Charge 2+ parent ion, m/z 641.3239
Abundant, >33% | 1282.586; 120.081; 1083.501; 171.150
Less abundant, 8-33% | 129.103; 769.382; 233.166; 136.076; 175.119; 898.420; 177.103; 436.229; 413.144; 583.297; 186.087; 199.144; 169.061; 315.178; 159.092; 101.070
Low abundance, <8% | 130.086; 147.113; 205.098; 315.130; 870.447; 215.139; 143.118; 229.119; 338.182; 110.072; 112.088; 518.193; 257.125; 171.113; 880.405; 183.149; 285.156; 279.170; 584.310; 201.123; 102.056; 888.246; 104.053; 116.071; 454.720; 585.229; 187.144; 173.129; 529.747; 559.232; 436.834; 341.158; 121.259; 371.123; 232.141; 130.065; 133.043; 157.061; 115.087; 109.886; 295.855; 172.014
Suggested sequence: VVGQEWFGFGR [0.99]
Mods: none | Precursor error: +2.4 ppm | Protein: ATP-dependent DNA helicase RecG (recG, A0A0B7GWH0) | Measured neutral mass: 1280.633 Da | Order not fixed by the main ion series: G3-Q4, G8-F9
Fragment matches: 175.119: y1, 232.141: y2, 436.229: y4, 583.297: y5, 769.382: y6, 898.420: y7, 1083.501: y9, 199.144: b2, 880.405: y7-18, 171.150: a2, 177.103: internal-FG-28, 186.087: internal-GQ, 205.098: internal-FG, 285.156: internal-VGQ, 315.130: internal-GQE, 101.070: immonium Q, 102.056: immonium E, 112.088: immonium R-17, 120.081: immonium F, 159.092: immonium W

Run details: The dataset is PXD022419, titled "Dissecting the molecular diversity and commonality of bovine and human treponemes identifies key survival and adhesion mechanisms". Recorded for this sample: material: cell pellet. Peptides were generated by digestion with trypsin. Data acquired on Q Exactive.